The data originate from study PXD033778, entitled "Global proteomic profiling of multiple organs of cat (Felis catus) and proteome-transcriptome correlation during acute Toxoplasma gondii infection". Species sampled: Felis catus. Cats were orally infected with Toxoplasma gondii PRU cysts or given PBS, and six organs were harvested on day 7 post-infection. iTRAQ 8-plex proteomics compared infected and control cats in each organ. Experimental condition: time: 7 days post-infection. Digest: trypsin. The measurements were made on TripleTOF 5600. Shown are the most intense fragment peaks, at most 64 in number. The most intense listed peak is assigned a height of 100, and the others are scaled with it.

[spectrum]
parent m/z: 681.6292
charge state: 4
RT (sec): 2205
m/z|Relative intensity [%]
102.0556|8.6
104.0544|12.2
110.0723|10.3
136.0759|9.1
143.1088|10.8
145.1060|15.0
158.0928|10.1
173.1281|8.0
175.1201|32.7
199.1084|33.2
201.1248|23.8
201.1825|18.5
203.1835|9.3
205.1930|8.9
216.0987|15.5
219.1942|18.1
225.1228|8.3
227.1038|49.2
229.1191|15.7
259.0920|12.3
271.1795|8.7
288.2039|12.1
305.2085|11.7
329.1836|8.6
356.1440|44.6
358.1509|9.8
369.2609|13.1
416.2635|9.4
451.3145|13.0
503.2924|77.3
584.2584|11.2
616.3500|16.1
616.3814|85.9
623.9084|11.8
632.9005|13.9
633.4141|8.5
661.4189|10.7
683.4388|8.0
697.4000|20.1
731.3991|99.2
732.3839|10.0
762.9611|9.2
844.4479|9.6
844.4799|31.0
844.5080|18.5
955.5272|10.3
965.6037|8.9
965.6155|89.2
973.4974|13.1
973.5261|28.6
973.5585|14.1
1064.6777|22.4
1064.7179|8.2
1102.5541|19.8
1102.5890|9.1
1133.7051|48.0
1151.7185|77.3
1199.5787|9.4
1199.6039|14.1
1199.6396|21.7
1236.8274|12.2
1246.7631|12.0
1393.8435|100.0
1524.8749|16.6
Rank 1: (+304.21)-K(+304.21)LDVSIEMPEELDISQLR [firm, 99%]
Monoisotopic mass: 2722.5036 Da | Share of listed intensity explained: 75% | Backbone bonds with an ion: 16 of 17 | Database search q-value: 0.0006 | Protein match: Triosephosphate isomerase (USP5, A0ABI7XRR2) | Residues: 619-636 | Residues the ladder does not order: L2-D3
Identified fragments:
y1	175.1201
y2	288.2039
y3	416.2635
y4	503.2924
y5	616.3814
y6	731.3991
y7	844.4799
y8	973.5261
y9	1102.5890
y10	1199.6396
b1++	369.2609
b3	965.6155
b4	1064.6777
b5	1151.7185
b6++	632.9005
b7	1393.8435
b8	1524.8749
b8++	762.9611
y1-NH3	158.0928
y2-NH3	271.1795
y8-H2O	955.5272
b5-H2O	1133.7051
b6-H2O++	623.9084
internal SI-CO	173.1281
internal PE-CO	199.1084
internal SI	201.1248
internal SQ	216.0987
internal PE	227.1038
internal LD	229.1191
internal EE	259.0920
internal ISQ	329.1836
internal PEE	356.1440
internal PEELD	584.2584
immonium E	102.0556
immonium M	104.0544